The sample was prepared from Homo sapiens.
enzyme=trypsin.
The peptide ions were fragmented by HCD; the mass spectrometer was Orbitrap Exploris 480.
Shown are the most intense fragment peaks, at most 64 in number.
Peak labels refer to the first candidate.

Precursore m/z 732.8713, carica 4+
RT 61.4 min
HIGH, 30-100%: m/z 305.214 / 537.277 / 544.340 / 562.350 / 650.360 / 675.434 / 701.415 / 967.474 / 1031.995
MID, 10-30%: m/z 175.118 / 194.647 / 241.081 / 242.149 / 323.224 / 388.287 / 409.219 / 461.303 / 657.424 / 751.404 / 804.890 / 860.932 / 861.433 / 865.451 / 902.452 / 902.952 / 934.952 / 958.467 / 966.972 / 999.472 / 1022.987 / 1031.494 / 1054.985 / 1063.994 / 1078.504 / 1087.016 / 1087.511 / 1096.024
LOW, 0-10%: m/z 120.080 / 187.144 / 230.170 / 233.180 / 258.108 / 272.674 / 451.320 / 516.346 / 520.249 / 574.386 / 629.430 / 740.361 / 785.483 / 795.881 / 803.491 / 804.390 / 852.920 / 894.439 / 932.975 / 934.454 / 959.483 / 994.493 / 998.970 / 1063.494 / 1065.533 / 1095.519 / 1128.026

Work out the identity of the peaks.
[(175.118, "y1"), (409.219, "y3"), (537.277, "y4"), (650.360, "y5"), (751.404, "y6"), (865.451, "y7"), (994.493, "y8"), (1065.533, "y9"), (740.361, "y12 2+"), (804.390, "y13 2+"), (860.932, "y14 2+"), (934.454, "y15 2+"), (998.970, "y16 2+"), (1063.494, "y17 2+"), (562.350, "b2"), (675.434, "b3"), (803.491, "b4"), (520.249, "y4-NH3"), (795.881, "y13-NH3 2+"), (902.452, "y15-CH4SO 2+"), (966.972, "y16-CH4SO 2+"), (1031.494, "y17-CH4SO 2+"), (1054.985, "y17-NH3 2+"), (544.340, "b2-H2O"), (272.674, "b2-H2O 2+"), (657.424, "b3-H2O"), (785.483, "b4-H2O"), (959.483, "b13-NH3 2+"), (242.149, "LQ internal"), (258.108, "QE internal"), (120.080, "immonium F"), (305.214, "whole tag"), (804.890, "y13 2+ iso1"), (861.433, "y14 2+ iso1"), (934.952, "y15 2+ iso1"), (999.472, "y16 2+ iso1"), (1031.995, "y17-CH4SO 2+ iso1")]

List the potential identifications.
EK[+304.2071]LQEEM[+15.9949]LQREEAENTLQSFR 0.99

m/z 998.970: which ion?
The ion observed at m/z 998.970 is y16 2+. It represents the last 16 residues (EMLQREEAENTLQSFR), charge 2+.

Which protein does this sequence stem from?
Vimentin (VIM, P08670), residues 187 to 207.

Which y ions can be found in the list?
y1, y3, y4, y5, y6, y7, y8, y9, y12, y13, y14, y15, y16 and y17.